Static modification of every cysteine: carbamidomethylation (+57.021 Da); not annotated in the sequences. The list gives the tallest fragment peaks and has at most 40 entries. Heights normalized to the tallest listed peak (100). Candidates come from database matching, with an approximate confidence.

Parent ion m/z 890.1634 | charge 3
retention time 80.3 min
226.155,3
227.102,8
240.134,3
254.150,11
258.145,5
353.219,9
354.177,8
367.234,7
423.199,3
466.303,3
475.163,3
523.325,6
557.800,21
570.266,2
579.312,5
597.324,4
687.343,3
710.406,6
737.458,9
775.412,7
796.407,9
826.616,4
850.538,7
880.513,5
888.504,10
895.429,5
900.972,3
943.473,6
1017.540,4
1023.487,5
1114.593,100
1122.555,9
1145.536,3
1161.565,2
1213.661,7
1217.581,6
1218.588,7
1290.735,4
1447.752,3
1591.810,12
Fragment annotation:
- internal PE, 227.10
- b3-H2O, 240.13
- b3, 258.15
- b4-H2O, 353.22
- internal PAGQ, 354.18
- b5-H2O, 466.30
- b6-H2O, 523.33
- y9 2+, 557.80
- b8-H2O, 737.46
- y6, 775.41
- b9-H2O, 850.54
- y7, 888.50
- y16 2+, 900.97
- y8, 1017.54
- y9, 1114.59
- y10, 1213.66
- b14-H2O, 1290.74
- y12, 1447.75
Best candidate: GLSILGLTLPAGQSFVPELNLEMLR
Match probability: 90%
Modifications: none; Elemental formula: C121H202N30O35S; Theoretical neutral mass: 2667.4670 Da; Matched intensity: 64%; Backbone bonds with an ion: 8 of 24; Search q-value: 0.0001; From protein: Metalloprotease slr1322 (slr1322, P74002); Taxon: Synechocystis sp.; Precursor neutral mass: 2667.468 Da; Order not fixed by the main ion series: G1-S3, I4-L9, P10-Q13, S14-F15, N20-R25

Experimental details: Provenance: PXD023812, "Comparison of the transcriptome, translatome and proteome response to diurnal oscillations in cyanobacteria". Sample organism: Synechocystis sp. PCC 6803 substr. GT-I. Recorded for this sample: strain: PCC 6803 substrain GT-I; material: cells; medium: BG-11; setting: turbidostat photobioreactor, artificial day-night light regime, 7% CO2. Enzyme: trypsin. Instrument: Q Exactive HF, HCD.